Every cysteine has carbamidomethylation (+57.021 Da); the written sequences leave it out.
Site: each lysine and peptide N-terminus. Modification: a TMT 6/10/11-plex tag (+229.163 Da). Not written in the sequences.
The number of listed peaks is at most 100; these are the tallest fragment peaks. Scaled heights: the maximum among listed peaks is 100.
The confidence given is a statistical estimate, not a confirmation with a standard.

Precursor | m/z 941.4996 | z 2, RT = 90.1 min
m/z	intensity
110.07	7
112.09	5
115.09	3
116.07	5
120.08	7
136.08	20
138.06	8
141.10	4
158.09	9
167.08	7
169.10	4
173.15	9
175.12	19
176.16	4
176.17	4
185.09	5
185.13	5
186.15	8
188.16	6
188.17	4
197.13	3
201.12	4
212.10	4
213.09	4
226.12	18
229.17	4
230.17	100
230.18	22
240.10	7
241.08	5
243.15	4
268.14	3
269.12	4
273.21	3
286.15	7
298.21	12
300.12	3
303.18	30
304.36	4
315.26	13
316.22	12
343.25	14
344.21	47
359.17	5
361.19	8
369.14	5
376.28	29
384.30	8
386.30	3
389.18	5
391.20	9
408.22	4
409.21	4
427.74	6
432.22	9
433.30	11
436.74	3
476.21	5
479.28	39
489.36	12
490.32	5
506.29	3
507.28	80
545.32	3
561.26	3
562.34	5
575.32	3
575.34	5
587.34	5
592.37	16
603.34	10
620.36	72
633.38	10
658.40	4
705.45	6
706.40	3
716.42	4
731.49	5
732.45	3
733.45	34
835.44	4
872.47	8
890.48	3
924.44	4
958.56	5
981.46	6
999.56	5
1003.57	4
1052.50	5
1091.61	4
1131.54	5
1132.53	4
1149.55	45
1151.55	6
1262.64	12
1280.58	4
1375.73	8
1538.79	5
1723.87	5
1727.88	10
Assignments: {"230.17": "whole tag", "507.28": "b2", "620.36": "b3", "344.21": "b1", "1149.55": "y10", "479.28": "a2", "733.45": "b4", "303.18": "y2", "136.08": "imm. Y", "175.12": "y1", "226.12": "int. PAG", "592.37": "a3", "1262.64": "y11", "316.22": "a1", "603.34": "b3-NH3", "158.09": "y1-NH3", "432.22": "y3", "1375.73": "y12", "286.15": "y2-NH3", "981.46": "y8", "705.45": "a4", "389.18": "int. PAGY", "1131.54": "y10-H2O", "1538.79": "y13", "1052.50": "y9", "958.56": "b7", "112.09": "imm. R-NH3", "476.21": "int. PAGYS", "169.10": "int. PA", "201.12": "int. SL", "1132.53": "y10-NH3", "924.44": "y7", "141.10": "int. PA-CO", "716.42": "b4-NH3", "561.26": "y4"}
Candidate: NYLLPAGYSLEEQR
Match probability: 99%
Modified residues: only the fixed ones
Theoretical neutral mass: 1880.9835 Da
Error: +0.6 ppm
Backbone bonds with an ion: 11 of 13
Protein: TP53-binding protein 1 (TP53BP1, Q12888)
Location: 1845-1858
Species: Homo sapiens
Order not fixed by the main ion series: Y8-L10

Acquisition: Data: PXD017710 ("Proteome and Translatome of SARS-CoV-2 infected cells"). The sample was sourced from Homo sapiens. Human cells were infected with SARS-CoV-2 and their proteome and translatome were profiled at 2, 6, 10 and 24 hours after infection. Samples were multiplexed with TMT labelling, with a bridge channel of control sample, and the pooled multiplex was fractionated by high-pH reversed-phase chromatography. The protease used was trypsin. How were the spectra acquired? On Q Exactive HF, using HCD.